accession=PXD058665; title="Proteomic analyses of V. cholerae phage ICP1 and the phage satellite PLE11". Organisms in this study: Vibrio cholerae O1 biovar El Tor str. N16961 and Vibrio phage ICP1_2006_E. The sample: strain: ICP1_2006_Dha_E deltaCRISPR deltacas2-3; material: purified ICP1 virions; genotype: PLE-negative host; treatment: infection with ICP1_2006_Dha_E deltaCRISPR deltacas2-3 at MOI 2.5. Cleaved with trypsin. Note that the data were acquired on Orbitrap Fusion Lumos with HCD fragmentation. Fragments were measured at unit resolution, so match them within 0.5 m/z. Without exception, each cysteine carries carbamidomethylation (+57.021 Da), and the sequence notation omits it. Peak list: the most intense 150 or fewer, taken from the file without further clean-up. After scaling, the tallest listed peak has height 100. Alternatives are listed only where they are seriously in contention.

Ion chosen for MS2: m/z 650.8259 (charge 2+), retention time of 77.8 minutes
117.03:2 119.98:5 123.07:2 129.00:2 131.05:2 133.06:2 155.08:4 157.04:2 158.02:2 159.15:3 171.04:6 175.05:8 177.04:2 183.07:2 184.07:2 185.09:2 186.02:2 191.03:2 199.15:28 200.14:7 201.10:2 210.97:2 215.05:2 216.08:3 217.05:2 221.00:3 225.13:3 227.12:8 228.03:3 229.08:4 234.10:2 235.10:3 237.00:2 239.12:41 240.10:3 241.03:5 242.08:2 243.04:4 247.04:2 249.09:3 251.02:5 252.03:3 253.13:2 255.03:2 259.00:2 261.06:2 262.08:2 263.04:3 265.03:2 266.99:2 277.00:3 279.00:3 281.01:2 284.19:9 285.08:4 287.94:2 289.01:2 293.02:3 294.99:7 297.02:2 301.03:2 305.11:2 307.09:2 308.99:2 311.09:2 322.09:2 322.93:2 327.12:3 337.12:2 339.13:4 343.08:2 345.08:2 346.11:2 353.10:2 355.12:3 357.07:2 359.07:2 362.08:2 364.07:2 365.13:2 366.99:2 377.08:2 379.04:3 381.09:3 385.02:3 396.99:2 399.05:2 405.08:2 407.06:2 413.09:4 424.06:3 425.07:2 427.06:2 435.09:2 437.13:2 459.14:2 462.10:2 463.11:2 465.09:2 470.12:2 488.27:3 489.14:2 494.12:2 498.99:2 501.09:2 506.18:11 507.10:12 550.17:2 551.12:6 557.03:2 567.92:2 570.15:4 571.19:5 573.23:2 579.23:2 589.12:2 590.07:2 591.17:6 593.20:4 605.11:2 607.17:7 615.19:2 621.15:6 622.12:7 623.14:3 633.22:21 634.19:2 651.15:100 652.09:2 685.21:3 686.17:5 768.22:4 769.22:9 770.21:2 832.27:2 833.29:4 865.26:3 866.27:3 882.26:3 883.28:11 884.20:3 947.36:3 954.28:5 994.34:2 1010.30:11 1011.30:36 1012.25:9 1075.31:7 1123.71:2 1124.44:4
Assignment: LLGANFDTFM[+15.9949]R (0.90)
Modifications: oxidation on M10
Theoretical neutral mass: 1299.6282 Da
Precursor mass error: +7.0 ppm
Explained intensity: 11%
Precursor neutral mass: 1299.637 Da
Stretches of unproven order: N5-F6, T8-F9
Fragment annotation: 175.05 (y1); 322.09 (y2); 570.15 (y4); 685.21 (y5); 227.12 (b2); 284.19 (b3); 355.12 (b4); 337.12 (b4-18); 199.15 (a2); 119.98 (imm(F))